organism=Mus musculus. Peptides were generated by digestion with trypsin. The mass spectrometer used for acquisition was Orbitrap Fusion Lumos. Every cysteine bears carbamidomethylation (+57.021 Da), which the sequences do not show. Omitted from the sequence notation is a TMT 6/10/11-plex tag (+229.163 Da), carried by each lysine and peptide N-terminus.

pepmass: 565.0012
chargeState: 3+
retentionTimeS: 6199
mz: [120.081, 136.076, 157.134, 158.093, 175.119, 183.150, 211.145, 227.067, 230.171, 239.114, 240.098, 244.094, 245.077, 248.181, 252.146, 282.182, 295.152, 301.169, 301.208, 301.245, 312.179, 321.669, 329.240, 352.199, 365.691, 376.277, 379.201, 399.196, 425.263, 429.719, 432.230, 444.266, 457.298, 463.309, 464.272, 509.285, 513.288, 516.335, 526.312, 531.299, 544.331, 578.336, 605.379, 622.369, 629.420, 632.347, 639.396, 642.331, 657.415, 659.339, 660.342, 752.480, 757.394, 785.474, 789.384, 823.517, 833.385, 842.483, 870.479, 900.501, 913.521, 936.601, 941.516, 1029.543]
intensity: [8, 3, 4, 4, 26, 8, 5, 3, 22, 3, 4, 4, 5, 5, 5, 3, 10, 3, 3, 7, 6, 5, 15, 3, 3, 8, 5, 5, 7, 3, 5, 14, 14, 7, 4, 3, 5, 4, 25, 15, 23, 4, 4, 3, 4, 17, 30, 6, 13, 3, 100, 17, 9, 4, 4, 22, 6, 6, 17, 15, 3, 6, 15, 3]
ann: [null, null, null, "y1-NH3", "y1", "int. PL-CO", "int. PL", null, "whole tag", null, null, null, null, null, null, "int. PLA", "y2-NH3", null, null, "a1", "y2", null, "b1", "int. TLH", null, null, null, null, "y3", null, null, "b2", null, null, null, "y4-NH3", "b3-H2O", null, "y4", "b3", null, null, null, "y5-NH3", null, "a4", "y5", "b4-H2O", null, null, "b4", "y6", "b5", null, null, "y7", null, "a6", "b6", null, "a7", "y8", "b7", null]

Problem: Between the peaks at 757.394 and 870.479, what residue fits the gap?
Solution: Measured gap 113.085 versus residue mass 113.084: a match to leucine or isoleucine (L/I).

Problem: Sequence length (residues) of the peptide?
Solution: Peptide length = 13 residues.

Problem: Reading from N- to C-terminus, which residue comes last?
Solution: R, arginine.

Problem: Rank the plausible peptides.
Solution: VDSEPLAILTLHR
P(correct): 0.99